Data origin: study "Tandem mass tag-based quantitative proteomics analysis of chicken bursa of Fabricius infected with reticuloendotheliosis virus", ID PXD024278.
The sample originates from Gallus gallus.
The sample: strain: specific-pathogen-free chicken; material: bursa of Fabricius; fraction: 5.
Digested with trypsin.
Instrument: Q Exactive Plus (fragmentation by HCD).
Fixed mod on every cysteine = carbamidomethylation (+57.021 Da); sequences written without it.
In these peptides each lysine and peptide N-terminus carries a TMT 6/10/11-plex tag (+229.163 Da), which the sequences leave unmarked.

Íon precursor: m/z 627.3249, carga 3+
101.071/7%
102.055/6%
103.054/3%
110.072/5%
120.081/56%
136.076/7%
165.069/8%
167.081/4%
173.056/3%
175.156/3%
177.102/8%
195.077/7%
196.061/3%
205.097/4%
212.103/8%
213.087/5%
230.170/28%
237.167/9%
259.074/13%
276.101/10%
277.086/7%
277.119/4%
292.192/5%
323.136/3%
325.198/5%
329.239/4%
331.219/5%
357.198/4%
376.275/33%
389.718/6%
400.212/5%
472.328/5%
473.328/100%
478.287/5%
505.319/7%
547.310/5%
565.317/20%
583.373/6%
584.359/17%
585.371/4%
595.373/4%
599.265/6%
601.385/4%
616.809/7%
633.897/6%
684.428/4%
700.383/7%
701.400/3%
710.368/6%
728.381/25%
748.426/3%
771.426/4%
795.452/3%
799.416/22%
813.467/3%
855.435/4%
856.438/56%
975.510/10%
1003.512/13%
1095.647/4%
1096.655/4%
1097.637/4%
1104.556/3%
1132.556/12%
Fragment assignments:
473.328 y2
856.438 b6
120.081 imm(F)
376.275 y1
230.170 cleaved tag
728.381 b4
799.416 b5
565.317 b3
584.359 y3-NH3
1003.512 b7
259.074 int(EM(ox)-H2O)
1132.556 b8
975.510 a7
276.101 int(M(ox)Q)
237.167 y2^2
177.102 int(GF-CO)
700.383 a4
136.076 imm(Y)
101.071 imm(Q)
277.086 int(EM(ox))
102.055 imm(E)
583.373 y3-H2O
710.368 b4-H2O
478.287 b2
547.310 b3-H2O
331.219 b1
601.385 y3
277.119 int(FE)
684.428 y4-CH4SO
205.097 int(GF)
771.426 a5
748.426 y4
813.467 y5-CH4SO
1104.556 a8
Top candidate: TFSYAGFEM(ox)QPK
P(correct): 0.99
Precursor mass error: -3.3 ppm; Intensity explained: 79%; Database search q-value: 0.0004; Taxon: Gallus gallus